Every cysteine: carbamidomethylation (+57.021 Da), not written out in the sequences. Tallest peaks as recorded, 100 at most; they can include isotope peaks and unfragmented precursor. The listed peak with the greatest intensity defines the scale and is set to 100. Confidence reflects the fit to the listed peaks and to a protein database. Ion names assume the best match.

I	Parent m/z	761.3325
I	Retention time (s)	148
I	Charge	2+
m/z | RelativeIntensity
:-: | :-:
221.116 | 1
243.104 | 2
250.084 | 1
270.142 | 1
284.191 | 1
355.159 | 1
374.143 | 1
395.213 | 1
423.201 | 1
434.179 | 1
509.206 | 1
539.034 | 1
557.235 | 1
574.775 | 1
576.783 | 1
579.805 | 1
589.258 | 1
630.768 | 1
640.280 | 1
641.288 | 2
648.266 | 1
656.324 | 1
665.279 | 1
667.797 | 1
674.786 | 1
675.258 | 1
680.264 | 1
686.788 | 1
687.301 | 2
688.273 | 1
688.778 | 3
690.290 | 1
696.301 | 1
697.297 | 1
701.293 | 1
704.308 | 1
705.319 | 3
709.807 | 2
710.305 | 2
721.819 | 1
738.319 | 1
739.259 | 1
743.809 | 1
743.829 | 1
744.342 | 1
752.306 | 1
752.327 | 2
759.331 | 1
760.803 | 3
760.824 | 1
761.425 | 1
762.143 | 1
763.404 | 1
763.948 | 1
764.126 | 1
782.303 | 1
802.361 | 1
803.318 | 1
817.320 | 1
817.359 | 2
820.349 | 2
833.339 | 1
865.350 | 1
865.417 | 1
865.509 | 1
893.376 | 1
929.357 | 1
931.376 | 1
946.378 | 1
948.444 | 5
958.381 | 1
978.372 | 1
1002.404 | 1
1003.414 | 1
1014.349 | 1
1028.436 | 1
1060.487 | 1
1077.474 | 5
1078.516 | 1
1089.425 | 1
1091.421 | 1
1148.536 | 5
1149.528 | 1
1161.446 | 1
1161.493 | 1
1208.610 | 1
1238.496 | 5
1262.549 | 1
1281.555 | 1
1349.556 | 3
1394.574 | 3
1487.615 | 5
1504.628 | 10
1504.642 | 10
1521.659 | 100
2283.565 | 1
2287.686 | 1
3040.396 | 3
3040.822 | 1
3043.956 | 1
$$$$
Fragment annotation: y5 at 705.319, y6 at 820.349, y7 at 948.444, y8 at 1077.474, y9 at 1148.536, y9^2 at 574.775, y10^2 at 640.280, y11^2 at 704.308, b3 at 374.143, b7 at 817.359, b8 at 946.378, b10 at 1238.496, b11^2 at 688.273, y5-H2O at 687.301, y6-NH3 at 803.318, y10-NH3 at 1262.549, b8-NH3 at 929.357, parent-H2O^2 at 752.327, parent at 1521.659
Proposed sequence: NQMAEKDEYEHK
Assignment confidence: 99%
Modifications: none; Elemental formula: C63H96N18O24S; Monoisotopic mass: 1520.6566 Da; Mass error: -4.0 ppm; Explained intensity: 58%; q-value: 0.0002

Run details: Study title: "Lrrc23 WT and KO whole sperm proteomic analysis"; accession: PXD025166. The sample is from Mus musculus. Protein cleavage by trypsin. The instrument used was timsTOF Pro.